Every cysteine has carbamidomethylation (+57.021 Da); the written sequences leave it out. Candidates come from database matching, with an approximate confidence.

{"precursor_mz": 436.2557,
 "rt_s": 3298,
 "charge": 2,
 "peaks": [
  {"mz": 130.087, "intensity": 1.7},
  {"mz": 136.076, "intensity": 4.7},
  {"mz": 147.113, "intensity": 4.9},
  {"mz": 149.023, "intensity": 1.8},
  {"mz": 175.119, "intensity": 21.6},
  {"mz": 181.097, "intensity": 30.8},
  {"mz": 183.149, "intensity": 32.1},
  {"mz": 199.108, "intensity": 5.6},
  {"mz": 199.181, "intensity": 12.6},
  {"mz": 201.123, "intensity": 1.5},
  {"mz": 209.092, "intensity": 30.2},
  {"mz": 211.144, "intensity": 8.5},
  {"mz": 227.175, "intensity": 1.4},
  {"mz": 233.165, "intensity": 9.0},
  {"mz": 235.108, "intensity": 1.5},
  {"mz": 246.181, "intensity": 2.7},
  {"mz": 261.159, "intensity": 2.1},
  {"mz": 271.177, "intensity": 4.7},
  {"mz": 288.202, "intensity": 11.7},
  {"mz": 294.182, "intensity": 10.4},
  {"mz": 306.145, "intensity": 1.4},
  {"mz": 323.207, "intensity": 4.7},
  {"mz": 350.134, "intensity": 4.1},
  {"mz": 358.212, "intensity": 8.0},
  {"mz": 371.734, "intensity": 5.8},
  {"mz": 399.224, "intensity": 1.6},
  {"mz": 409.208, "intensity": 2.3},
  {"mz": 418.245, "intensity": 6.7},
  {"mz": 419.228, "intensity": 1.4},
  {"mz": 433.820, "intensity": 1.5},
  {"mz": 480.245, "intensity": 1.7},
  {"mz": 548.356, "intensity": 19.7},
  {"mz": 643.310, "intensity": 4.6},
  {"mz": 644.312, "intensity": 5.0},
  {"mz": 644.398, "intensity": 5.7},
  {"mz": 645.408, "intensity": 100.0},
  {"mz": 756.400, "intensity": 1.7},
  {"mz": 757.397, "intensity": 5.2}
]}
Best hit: EPPIFIR (very high, 98%)
PTMs: none | Precursor mass error: +0.6 ppm | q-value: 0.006 | Taxon: Mus musculus | Observed mass: 870.497 Da | Order taken from the database: I4-F5
Identified fragments: y1 175.119, internal PI-CO 183.149, a2 199.108, b2-H2O 209.092, internal PI 211.144, internal IF-CO 233.165, internal IF 261.159, y2-NH3 271.177, y2 288.202, b3-H2O 306.145, y5²⁺ 323.207, internal PIF 358.212, y6²⁺ 371.734, y3-NH3 418.245, b4-H2O 419.228, y4 548.356, y5 645.408

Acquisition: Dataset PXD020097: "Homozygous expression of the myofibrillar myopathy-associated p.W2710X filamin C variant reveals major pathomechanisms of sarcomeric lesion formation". Organism(s): Mus musculus. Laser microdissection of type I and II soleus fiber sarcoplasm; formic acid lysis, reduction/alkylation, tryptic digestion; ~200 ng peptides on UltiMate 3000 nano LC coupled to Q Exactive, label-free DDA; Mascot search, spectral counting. The sample: material: soleus muscle fiber sarcoplasm, laser-microdissected; extract: tryptic digest. Digestion: trypsin. Recorded on Q Exactive.